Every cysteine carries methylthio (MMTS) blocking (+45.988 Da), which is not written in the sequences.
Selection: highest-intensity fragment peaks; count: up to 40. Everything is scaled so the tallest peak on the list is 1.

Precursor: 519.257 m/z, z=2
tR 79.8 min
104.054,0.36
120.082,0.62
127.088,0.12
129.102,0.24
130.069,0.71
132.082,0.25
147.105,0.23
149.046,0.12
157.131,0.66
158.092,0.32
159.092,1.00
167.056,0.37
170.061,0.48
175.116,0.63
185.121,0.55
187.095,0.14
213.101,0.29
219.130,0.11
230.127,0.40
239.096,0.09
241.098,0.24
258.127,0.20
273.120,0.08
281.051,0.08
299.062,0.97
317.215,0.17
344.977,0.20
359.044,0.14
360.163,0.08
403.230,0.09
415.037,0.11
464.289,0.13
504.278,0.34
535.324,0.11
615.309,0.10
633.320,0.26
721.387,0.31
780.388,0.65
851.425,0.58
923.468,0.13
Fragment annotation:
  403.23 y3
  504.28 y4
  633.32 y5
  780.39 y6
  851.43 y7
  258.13 b2
  158.09 y1-17
  273.12 y2-17
  615.31 y5-18
  230.13 a2
  120.08 imm. F
  159.09 imm. W
Top hit: WAFETLDR
Confidence in the match: secure, 99%
Runners-up: nothing close
Mods: none
Chemical formula: C48H68N12O14
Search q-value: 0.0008
Observed mass: 1036.499 Da
Order not fixed by the main ion series: L6-R8

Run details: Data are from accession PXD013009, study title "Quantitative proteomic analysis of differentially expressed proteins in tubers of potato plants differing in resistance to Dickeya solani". Species of origin: Solanum tuberosum. Sample conditions: material: tuber tissue. The proteins underwent trypsin digestion. Acquisition was done on Q Exactive.